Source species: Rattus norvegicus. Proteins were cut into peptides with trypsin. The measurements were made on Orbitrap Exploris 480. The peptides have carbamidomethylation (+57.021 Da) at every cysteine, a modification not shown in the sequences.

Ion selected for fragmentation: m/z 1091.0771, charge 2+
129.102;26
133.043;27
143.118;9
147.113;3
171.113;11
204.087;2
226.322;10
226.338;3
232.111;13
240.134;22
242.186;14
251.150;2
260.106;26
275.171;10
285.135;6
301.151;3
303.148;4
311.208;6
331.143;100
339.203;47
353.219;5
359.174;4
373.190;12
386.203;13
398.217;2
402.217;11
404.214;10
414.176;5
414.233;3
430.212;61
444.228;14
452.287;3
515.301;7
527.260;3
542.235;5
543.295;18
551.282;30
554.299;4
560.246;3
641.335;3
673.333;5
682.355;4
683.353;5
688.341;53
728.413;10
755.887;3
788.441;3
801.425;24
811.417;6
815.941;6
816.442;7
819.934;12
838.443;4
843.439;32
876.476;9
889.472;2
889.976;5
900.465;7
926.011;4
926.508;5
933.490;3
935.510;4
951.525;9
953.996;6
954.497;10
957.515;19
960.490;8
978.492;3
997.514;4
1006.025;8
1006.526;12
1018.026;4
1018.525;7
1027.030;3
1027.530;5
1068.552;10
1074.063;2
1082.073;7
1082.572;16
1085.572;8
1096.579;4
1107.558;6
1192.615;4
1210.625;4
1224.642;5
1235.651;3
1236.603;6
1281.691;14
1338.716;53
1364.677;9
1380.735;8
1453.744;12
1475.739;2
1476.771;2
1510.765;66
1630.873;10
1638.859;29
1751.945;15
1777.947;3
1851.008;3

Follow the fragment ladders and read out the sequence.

Precursor: m/z 1091.0771; charge: 2+; neutral mass: 2180.140 Da.

y ions, from the C-terminus, starting at water plus a proton (19.018):
y1 147.113: +128.095 = K
y2 275.171: +128.058 = Q
y3 404.214: +129.043 = E
y4 551.282: +147.068 = F
y5 688.341: +137.059 = H
y6 801.425: +113.084 = L/I
y? 957.515: +156.090 = a gap that may be R, or G + V (this step gives no order)
y? 1085.572: +128.057 = Q
y? 1281.691: +196.119 = a gap that may be P + V (this step gives no order)
y? 1338.716: +57.025 = G
y? 1453.744: +115.028 = D
y? 1510.765: +57.021 = G
y? 1638.859: +128.094 = K
y? 1751.945: +113.086 = L/I
y? 1851.008: +99.063 = V
Taking the last y ion from MH+ leaves 330.14 = a gap, not read here

Stepping through the b ions from the N-terminus, beginning from a proton (1.007):
b2 171.113: +170.106 = a gap that may be A + V, or G + L/I (this step gives no order)
b3 331.143: +160.030 = C(+57.02)
b4 430.212: +99.069 = V
b5 543.295: +113.083 = L/I
b7 728.413: +185.118 = a gap that may be G + K (this step gives no order)
b8 843.439: +115.026 = D
b9 900.465: +57.026 = G
b10 997.514: +97.049 = P
b11 1096.579: +99.065 = V
b12 1224.642: +128.063 = Q
b? 1380.735: +156.093 = a gap that may be R, or G + V (this step gives no order)
b? 1630.873: +250.138 = a gap that may be H + L/I (this step gives no order)
b? 1777.947: +147.074 = F
Whole peptide (MH+, less water) minus the last b ion: 385.19 = a gap, not read here

So far the sequence reads [170.106]CVLKGDGPVQ[156.093]LHFEQK, with masses in place of the unread parts. Mass does not tell L from I, so L stands for either.

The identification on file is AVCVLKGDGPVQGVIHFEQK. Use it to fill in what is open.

AV accounts for the 170.106 gap (calc. 170.106).
GV accounts for the 156.093 gap (calc. 156.090).
Calculated mass 2180.141 Da; observed 2180.140 Da.

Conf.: 99%
Fragment matches: 129.102: y1-18, 133.043: immonium C(cam), 143.118: a2, 147.113: y1, 171.113: b2, 232.111: internal VC-28, 242.186: internal LK, 251.150: internal IH, 260.106: internal VC, 275.171: y2, 285.135: internal HF, 301.151: internal KGD, 303.148: a3, 331.143: b3, 359.174: internal VCV, 373.190: internal CVL, 386.203: y3-18, 398.217: internal IHF, 402.217: a4, 404.214: y3, 414.176: internal HFE, 414.233: internal LKGD, 430.212: b4, 515.301: a5, 527.260: internal IHFE, 542.235: internal HFEQ, 543.295: b5, 551.282: y4, 641.335: b13(2+), 682.355: b14-17(2+), 688.341: y5, 728.413: b7, 755.887: y14(2+), 801.425: y6, 811.417: y15-17(2+), 815.941: b16(2+), 816.442: b16(2+) 13C, 819.934: y15(2+), 843.439: b8, 876.476: y16(2+), 889.472: b17(2+), 889.976: b17(2+) 13C, 900.465: b9, 926.011: y17(2+), 926.508: y17(2+) 13C, 953.996: b18(2+), 954.497: b18(2+) 13C, 957.515: y8, 997.514: b10, 1006.025: y18(2+), 1006.526: y18(2+) 13C, 1018.026: b19(2+), 1018.525: b19(2+) 13C, 1068.552: y9-17, 1082.073: p-18(2+), 1082.572: p-17(2+), 1085.572: y9, 1096.579: b11, 1224.642: b12, 1281.691: y11, 1338.716: y12, 1380.735: b14, 1453.744: y13, 1510.765: y14, 1630.873: b16, 1638.859: y15, 1751.945: y16, 1777.947: b17, 1851.008: y17